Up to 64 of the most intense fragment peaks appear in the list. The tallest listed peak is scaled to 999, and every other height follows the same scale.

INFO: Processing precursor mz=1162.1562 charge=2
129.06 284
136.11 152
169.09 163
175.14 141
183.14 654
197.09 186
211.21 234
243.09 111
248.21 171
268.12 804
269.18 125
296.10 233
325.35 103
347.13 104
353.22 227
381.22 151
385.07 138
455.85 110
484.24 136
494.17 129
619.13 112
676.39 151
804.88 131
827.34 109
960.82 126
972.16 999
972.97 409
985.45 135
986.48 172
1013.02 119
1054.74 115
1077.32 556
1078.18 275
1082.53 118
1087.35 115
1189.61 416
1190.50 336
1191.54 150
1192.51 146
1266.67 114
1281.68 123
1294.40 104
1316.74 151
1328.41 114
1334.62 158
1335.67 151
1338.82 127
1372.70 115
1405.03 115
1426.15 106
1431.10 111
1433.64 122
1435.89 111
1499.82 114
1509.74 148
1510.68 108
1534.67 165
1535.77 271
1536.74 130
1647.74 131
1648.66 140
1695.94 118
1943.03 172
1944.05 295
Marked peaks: 129.06: y1-H2O, 136.11: Imm-Y, 248.21: y2, 268.12: b3, 347.13: y3, 353.22: a4, 381.22: b4, 494.17: y4, 676.39: b7, 972.16: y17²⁺, 985.45: y8, 1077.32: y19²⁺, 1082.53: y9-H2O, 1334.62: y11, 1335.67: y11 iso1, 1338.82: b13, 1433.64: y12, 1534.67: y13, 1647.74: y14, 1648.66: y14 iso1, 1943.03: y17
ID: GLPIPVVITVYADRSFTFVTK
Confidence: 99%
Modifications: none
Measured neutral mass: 2322.298 Da
Residues the ladder does not order: G1-L2, P5-V7, Y11-D13, R14-T17, T20-K21

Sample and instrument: Digest: trypsin. Note that the data were acquired on Orbitrap Fusion with HCD fragmentation. Fragments were measured at unit resolution, so match them within 0.5 m/z.